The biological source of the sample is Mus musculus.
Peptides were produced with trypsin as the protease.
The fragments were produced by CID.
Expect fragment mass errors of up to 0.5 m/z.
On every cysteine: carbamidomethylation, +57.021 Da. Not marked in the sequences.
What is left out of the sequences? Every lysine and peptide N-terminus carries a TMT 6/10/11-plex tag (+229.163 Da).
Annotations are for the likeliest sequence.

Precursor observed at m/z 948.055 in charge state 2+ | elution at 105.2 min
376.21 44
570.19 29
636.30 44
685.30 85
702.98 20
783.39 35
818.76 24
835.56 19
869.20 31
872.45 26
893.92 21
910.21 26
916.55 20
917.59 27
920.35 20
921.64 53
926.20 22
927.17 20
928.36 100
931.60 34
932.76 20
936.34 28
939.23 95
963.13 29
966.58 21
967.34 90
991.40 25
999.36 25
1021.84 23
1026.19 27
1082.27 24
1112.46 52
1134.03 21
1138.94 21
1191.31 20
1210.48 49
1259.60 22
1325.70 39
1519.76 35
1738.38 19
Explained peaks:
928.36  b6
939.23  prec-H2O^2+
967.34  y6
685.30  b4
1112.46  b8
1210.48  y8
636.30  y3
376.21  y1
1325.70  y9
1519.76  b11
783.39  y4
570.19  b3
999.36  b7
1259.60  b9
Hits:
- LNIDQDALFFLK, very high, 99%
Molecular formula: C84[13C]8H145N17[15N]2O23 | Calculated mass: 1894.0970 Da | Explained intensity: 54% | Cleavages seen: 7 of 11 | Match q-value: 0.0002 | From protein: Autophagy-related protein 2 homolog B (Atg2b, Q80XK6) | Species: Mus musculus | Observed mass: 1894.095 Da | Stretches of unproven order: L1-I3, Q5-D6, F10-L11